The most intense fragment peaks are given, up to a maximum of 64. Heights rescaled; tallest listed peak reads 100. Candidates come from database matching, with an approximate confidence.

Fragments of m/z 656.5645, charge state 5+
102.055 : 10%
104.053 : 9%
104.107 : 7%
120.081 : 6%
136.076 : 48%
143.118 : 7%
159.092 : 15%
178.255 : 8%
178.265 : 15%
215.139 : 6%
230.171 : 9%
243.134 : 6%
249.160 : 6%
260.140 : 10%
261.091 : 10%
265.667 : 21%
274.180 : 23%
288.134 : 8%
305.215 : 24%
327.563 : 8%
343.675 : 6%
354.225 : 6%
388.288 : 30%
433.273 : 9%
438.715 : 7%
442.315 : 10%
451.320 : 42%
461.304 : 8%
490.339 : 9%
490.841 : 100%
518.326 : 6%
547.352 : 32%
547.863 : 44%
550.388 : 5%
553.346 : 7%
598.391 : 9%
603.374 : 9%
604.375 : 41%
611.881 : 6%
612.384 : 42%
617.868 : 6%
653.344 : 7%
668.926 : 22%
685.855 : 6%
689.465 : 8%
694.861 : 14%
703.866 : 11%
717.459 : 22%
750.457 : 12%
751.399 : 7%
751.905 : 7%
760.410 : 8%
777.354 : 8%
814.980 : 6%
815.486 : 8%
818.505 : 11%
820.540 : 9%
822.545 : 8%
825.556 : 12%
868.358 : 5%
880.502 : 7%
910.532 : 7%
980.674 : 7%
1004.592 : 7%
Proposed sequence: NK[TMTpro]GITWGEDTLMEYLENPK[TMTpro]K[TMTpro] (prob. 0.99)
Modified residues: a TMTpro tag on K2, a TMTpro tag on K19 and a TMTpro tag on K20; Intensity explained: 75%; Measured neutral mass: 3277.786 Da; Stretches of unproven order: N1-K2, G7-D9
Labelled peaks:
m/z 490.841: y3^2
m/z 136.076: immonium Y
m/z 547.863: y4^2
m/z 451.320: y1
m/z 612.384: y5^2
m/z 604.375: b3
m/z 547.352: b2
m/z 305.215: tag ion
m/z 274.180: b2^2
m/z 668.926: y6^2
m/z 717.459: b4
m/z 265.667: b2-NH3^2
m/z 159.092: immonium W
m/z 694.861: b10-H2O^2
m/z 750.457: y7^2
m/z 818.505: b5
m/z 703.866: b10^2
m/z 102.055: immonium E
m/z 261.091: internal ME
m/z 260.140: internal TW-CO
m/z 442.315: y2^2
m/z 104.053: immonium M
m/z 603.374: y5-H2O^2
m/z 689.465: a4
m/z 760.410: b11^2
m/z 327.563: y3^3
m/z 288.134: internal TW
m/z 815.486: y8^2 M+1
m/z 1004.592: b6
m/z 751.905: b11-H2O^2 M+1
m/z 653.344: b9^2
m/z 880.502: y9^2
m/z 980.674: y3
m/z 751.399: b11-H2O^2
m/z 243.134: internal LE
m/z 814.980: y8^2
m/z 215.139: internal IT

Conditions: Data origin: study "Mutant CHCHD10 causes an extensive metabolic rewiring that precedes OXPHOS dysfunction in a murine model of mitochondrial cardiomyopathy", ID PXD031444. The analysed material came from Mus musculus. Sample conditions: material: heart. The proteins had been digested by trypsin. Spectra were acquired by HCD fragmentation; the instrument was Orbitrap Fusion Lumos.